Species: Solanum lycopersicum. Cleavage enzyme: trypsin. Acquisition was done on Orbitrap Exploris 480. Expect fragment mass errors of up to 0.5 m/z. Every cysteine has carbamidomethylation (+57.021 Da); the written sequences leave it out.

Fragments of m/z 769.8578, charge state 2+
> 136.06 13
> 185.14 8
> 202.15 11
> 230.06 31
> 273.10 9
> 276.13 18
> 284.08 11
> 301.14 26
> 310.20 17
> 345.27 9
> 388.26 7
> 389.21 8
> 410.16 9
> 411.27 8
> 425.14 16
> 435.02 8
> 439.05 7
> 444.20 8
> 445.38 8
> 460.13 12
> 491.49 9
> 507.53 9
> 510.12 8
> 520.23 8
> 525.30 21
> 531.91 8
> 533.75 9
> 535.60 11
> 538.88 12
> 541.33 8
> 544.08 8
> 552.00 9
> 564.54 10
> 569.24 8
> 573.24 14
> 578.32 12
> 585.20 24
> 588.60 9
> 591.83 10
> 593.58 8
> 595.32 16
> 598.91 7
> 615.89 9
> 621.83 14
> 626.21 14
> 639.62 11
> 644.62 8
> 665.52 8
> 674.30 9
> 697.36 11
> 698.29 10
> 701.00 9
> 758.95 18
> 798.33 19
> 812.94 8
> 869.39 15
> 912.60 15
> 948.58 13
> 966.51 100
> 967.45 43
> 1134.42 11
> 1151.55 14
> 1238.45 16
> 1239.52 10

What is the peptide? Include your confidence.
NDASGQPATATTGGYK (prob. 0.99)

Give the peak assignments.
- imm(Y), 136.06
- a2, 202.15
- b2, 230.06
- a3, 273.10
- b3-NH3, 284.08
- b3, 301.14
- y2, 310.20
- b4, 388.26
- y5, 525.30
- b6, 573.24
- y6, 626.21
- y7, 697.36
- y8, 798.33
- y9, 869.39
- y10, 966.51
- y10 13C, 967.45
- y12, 1151.55
- y13, 1238.45
- y13 13C, 1239.52

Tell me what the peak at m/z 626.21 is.
At m/z 626.21 the ion is y6, which denotes the last 6 residues (TTGGYK), charge 1+.

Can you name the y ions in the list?
y2, y5, y6, y7, y8, y9, y10, y12 and y13.

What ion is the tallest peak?
mz=966.51; ion=y10; description=the last 10 residues (PATATTGGYK), charge 1+